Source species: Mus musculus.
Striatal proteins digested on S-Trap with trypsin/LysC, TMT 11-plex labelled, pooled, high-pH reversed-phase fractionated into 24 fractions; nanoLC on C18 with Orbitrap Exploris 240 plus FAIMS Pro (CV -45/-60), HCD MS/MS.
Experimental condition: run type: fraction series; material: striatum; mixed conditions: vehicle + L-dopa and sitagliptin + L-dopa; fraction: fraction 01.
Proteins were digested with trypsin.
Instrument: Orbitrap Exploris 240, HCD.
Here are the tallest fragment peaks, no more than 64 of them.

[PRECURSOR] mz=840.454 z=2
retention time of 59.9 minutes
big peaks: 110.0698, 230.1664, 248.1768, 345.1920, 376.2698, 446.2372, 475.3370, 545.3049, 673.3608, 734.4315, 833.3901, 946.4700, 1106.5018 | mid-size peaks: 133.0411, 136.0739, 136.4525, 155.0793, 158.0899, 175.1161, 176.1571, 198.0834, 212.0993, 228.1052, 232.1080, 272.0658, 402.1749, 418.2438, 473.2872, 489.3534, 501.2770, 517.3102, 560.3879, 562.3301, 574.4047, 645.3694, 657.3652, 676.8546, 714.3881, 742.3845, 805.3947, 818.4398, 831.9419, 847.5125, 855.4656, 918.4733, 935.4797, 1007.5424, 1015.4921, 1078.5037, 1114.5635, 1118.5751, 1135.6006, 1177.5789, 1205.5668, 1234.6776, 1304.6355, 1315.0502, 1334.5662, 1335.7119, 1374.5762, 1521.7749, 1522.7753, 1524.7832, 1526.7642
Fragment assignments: y(1)+ at 376.2698, y(2)+ at 475.3370, y(3)+ at 574.4047, y(4)+ at 734.4315, y(5)+ at 847.5125, y(6)+ at 1007.5424, y(7)+ at 1135.6006, y(9)+ at 1335.7119, b(1)+ at 345.1920, b(2)+ at 446.2372, b(3)+ at 545.3049, b(4)+ at 673.3608, b(5)+ at 833.3901, b(6)+ at 946.4700, b(7)+ at 1106.5018, b(8)+ at 1205.5668, b(9)+ at 1304.6355, y(7)-NH3+ at 1118.5751, a(2)+ at 418.2438, a(3)+ at 517.3102, a(4)+ at 645.3694, a(5)+ at 805.3947, a(6)+ at 918.4733, a(7)+ at 1078.5037, a(8)+ at 1177.5789, prec-NH3++ at 831.9419, internal QC(cam)L at 402.1749, Imm-C(cam) at 133.0411, cleaved tag at 230.1664
Proposed peptide: (tmt)-DTVQC(cam)LC(cam)VVK(tmt)
ID confidence: 0.99
PTMs: a TMT 6/10/11-plex tag on the N-terminus, carbamidomethylation on C5, carbamidomethylation on C7 and a TMT 6/10/11-plex tag on K10
Theoretical neutral mass: 1678.9152 Da
Share of listed intensity explained: 68%
Cleavages seen: 9 of 9
Taxon: Mus musculus
Measured neutral mass: 1678.893 Da
Order not fixed by the main ion series: none